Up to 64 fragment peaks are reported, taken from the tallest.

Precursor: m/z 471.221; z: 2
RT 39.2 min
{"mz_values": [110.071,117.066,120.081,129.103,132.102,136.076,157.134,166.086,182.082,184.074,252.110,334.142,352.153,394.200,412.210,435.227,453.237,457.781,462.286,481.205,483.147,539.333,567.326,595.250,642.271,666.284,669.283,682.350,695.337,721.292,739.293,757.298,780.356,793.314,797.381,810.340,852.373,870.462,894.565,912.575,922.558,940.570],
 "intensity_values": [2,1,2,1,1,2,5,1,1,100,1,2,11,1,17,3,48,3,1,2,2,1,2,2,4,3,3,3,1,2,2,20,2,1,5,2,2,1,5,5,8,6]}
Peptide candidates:
- GSDDIHNAL, 0.90
Mods: none
Formula: C38H60N12O16
Matched intensity: 8%
Backbone bonds with an ion: 5 of 8
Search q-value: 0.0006
Taxon: Homo sapiens
Measured neutral mass: 940.427 Da
Labelled peaks: 132.10 = y1; 567.33 = y5; 682.35 = y6; 797.38 = y7; 739.29 = b7; 810.34 = b8; 780.36 = y7-NH3; 721.29 = b7-H2O; 793.31 = b8-NH3; 117.07 = a2; 110.07 = immonium H

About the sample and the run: The biological material was derived from Homo sapiens. Experimental condition: material: primary tumor tissue (colon); clinical group: colorectal adenocarcinoma; extract: HLA class I peptides (W6/32 immunoprecipitation). No digest: the peptides were measured without adding a protease. For these measurements the instrument was Orbitrap Ascend.